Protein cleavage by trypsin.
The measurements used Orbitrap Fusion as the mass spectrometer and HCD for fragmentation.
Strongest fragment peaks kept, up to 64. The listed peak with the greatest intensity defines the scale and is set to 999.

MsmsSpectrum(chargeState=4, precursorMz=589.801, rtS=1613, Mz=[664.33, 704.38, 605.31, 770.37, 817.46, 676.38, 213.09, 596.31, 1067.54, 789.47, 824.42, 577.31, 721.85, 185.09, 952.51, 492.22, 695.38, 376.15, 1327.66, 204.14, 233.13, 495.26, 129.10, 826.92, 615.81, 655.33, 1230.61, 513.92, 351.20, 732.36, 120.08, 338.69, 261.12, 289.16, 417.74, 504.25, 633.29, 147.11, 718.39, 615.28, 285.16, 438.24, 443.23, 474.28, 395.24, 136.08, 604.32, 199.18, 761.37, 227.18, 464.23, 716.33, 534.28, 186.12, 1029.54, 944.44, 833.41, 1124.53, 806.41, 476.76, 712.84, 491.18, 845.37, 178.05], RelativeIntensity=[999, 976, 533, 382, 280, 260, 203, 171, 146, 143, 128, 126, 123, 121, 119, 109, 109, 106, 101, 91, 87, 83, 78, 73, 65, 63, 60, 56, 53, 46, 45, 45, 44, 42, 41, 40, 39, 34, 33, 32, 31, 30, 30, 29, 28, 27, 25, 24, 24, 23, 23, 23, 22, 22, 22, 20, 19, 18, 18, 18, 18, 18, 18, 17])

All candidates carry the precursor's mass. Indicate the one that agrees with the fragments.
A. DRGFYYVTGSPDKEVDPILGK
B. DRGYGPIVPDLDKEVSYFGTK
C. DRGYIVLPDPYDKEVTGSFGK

Option C: DRGYIVLPDPYDKEVTGSFGK. The b and y ion matches total 2 for A, 2 for B and 26 for C.

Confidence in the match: 99%
Matched peaks: 120.08: imm F; 129.10: y(1)-H2O+; 136.08: imm Y; 147.11: y(1)+; 185.09: internal-PD-CO; 186.12: y(2)-H2O+; 204.14: y(2)+; 213.09: internal-PD; 233.13: internal-PY-CO; 261.12: internal-PY; 351.20: y(3)+; 376.15: internal-DPY; 438.24: y(4)+; 443.23: y(12)+++; 464.23: a(4)+; 476.76: y(9)++; 491.18: internal-DPYD; 492.22: b(4)+; 495.26: y(5)+; 504.25: internal-PYDK; 513.92: y(14)+++; 534.28: y(10)++; 577.31: a(5)+; 596.31: y(6)+; 605.31: b(5)+; 615.81: y(11)++; 633.29: internal-PYDKE; 655.33: y(12)-H2O++; 664.33: y(12)++; 676.38: a(6)+; 695.38: y(7)+; 704.38: b(6)+; 712.84: y(13)-H2O++; 716.33: internal-PDPYDK; 721.85: y(13)++; 732.36: internal-PYDKEV; 761.37: y(14)-H2O++; 770.37: y(14)++; 789.47: a(7)+; 806.41: y(8)-H2O+; 817.46: b(7)+; 824.42: y(8)+; 826.92: y(15)++; 952.51: y(9)+; 1029.54: b(9)+; 1067.54: y(10)+; 1230.61: y(11)+; 1327.66: y(12)+